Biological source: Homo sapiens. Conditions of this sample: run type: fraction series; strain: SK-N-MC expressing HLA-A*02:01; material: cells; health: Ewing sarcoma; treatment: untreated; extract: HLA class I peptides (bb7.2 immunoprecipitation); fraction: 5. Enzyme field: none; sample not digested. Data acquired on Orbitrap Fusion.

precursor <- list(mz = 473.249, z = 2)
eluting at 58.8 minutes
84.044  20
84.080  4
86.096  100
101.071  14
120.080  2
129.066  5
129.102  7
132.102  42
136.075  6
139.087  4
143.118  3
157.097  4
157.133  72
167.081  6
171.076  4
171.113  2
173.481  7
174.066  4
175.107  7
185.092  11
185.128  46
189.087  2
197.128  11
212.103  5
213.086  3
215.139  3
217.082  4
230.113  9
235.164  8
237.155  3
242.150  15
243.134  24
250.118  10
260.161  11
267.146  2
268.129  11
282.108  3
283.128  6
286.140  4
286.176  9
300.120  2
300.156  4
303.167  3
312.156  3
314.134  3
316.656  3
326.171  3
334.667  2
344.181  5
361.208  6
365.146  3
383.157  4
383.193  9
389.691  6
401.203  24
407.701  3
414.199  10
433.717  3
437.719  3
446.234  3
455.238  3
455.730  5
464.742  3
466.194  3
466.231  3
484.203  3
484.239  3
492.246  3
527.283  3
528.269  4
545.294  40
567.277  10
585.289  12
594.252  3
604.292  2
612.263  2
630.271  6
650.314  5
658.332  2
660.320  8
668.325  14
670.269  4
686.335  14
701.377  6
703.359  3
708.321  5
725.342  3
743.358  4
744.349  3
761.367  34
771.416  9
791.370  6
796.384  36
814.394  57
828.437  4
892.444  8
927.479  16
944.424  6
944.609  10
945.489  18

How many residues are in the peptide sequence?
Length: 9 residues.

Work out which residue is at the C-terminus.
L/I, that is, leucine or isoleucine.

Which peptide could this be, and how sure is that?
{"ALTDPSTQL": "99%"}

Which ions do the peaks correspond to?
86.096: imm(L/I)
157.133: a2
814.394: b8
185.128: b2
132.102: y1
545.294: y5
796.384: b8-18
761.367: y7
401.203: b4
243.134: y2-17
84.044: imm(Q-17)
945.489: parent
242.150: y2-18
101.071: imm(Q)
668.325: b7-18
686.335: b7
585.289: b6
260.161: y2
185.092: internal PS
268.129: internal PST-18
197.128: internal LT-18
414.199: internal PSTQ
567.277: b6-18
383.193: b4-18
230.113: internal TQ
286.176: b3
660.320: y6
361.208: y3
167.081: internal PS-18
212.103: internal TQ-18
344.181: y3-17
217.082: internal TD
286.140: internal PST
528.269: y5-17
171.076: internal ST-18
743.358: y7-18
157.097: internal PS-28
213.086: internal DP
527.283: y5-18
282.108: internal DPS-18
314.134: internal TDP
215.139: internal LT
189.087: internal ST
300.120: internal DPS

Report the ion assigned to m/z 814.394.
The peak at m/z 814.394 is the ion b8, which here means the first 8 residues (ALTDPSTQ), charge 1+.

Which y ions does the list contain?
y1, y2, y3, y5, y6 and y7.

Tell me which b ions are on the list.
b2, b3, b4, b6, b7 and b8.